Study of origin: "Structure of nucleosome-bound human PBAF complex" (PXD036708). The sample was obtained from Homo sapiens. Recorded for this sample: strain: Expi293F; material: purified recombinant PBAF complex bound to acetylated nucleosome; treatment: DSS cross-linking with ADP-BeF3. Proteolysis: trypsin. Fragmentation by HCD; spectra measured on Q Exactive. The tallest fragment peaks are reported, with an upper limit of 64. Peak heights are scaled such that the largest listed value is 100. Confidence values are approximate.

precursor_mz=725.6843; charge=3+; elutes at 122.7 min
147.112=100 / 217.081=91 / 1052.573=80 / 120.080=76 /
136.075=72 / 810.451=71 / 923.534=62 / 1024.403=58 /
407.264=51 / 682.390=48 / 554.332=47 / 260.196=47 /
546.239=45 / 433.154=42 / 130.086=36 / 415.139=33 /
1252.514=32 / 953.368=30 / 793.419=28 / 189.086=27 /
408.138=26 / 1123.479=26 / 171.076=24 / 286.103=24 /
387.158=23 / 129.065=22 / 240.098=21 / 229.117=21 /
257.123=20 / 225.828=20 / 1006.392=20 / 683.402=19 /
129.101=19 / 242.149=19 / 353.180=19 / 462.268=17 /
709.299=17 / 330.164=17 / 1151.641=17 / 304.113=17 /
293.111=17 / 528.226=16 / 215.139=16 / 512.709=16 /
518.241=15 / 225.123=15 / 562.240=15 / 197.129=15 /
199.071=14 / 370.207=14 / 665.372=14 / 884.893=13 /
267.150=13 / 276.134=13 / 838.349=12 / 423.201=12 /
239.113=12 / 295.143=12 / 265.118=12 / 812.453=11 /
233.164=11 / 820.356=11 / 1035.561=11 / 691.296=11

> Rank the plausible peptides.
TDSEIYEDAVELQQFFIK
Match confidence: 99%

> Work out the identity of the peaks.
147.112 -> y1; 217.081 -> b2; 1052.573 -> y8; 120.080 -> immonium F; 136.075 -> immonium Y; 810.451 -> y6; 923.534 -> y7; 1024.403 -> b9; 407.264 -> y3; 682.390 -> y5; 554.332 -> y4; 260.196 -> y2; 546.239 -> b5; 433.154 -> b4; 130.086 -> y1-NH3; 1252.514 -> b11; 953.368 -> b8; 793.419 -> y6-NH3; 189.086 -> a2; 408.138 -> internal-YED; 1123.479 -> b10; 286.103 -> b3-H2O; 229.117 -> internal-VE; 257.123 -> internal-QQ; 1006.392 -> b9-H2O; 129.101 -> y1-H2O; 242.149 -> internal-LQ; 462.268 -> y7 2+; 709.299 -> b6; 330.164 -> internal-SEI; 1151.641 -> y9; 304.113 -> b3; 293.111 -> internal-YE; 528.226 -> b5-H2O; 518.241 -> a5; 199.071 -> b2-H2O; 370.207 -> internal-LQQ; 267.150 -> internal-FF-CO; 276.134 -> internal-QF; 838.349 -> b7; 423.201 -> internal-QFF; 295.143 -> internal-FF; 265.118 -> internal-YE-CO; 691.296 -> b6-H2O

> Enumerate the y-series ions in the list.
y1, y2, y3, y4, y5, y6, y7, y8 and y9.

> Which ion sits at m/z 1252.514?
m/z 1252.514 corresponds to b11, i.e. the first 11 residues (TDSEIYEDAVE), charge 1+.

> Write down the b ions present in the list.
b2, b3, b4, b5, b6, b7, b8, b9, b10 and b11.

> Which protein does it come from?
Protein polybromo-1 (PBRM1, Q86U86), residues 857 to 874.